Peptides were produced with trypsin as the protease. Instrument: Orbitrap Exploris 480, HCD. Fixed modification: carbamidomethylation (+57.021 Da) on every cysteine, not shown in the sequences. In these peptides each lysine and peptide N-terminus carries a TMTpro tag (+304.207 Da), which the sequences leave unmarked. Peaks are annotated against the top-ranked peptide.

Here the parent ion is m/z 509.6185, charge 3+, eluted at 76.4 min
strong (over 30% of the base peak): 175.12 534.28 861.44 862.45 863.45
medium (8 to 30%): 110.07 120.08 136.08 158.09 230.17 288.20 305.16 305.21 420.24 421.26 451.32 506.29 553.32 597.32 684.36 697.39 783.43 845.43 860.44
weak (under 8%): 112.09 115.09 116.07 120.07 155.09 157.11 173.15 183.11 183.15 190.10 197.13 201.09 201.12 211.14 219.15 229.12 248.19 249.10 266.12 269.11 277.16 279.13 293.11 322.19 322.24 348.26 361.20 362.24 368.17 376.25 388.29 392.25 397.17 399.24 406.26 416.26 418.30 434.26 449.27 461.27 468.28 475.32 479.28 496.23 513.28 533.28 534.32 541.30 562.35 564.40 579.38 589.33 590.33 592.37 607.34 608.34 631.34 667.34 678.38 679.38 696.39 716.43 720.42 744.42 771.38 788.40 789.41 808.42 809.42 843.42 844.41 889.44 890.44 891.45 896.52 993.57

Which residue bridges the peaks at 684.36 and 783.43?
Between the peaks lies a gap of 99.07, matching valine (V), for which the residue mass is 99.07.

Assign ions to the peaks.
m/z 110.07: imm H
m/z 112.09: imm R-NH3
m/z 157.11: y1-H2O
m/z 158.09: y1-NH3
m/z 175.12: y1
m/z 277.16: y4(2+)
m/z 288.20: y2
m/z 305.21: cleaved tag
m/z 368.17: int(VMH)
m/z 392.25: a1
m/z 397.17: int(MHQ)
m/z 399.24: y3-NH3
m/z 416.26: y3
m/z 420.24: b1
m/z 496.23: int(VMHQ)
m/z 506.29: a2
m/z 534.28: b2
m/z 553.32: y4
m/z 631.34: b3
m/z 667.34: y5-NH3
m/z 684.36: y5
m/z 716.43: a4
m/z 744.42: b4
m/z 783.43: y6
m/z 896.52: y7
m/z 993.57: y8

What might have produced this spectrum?
- DNPLVMHQLR [0.99]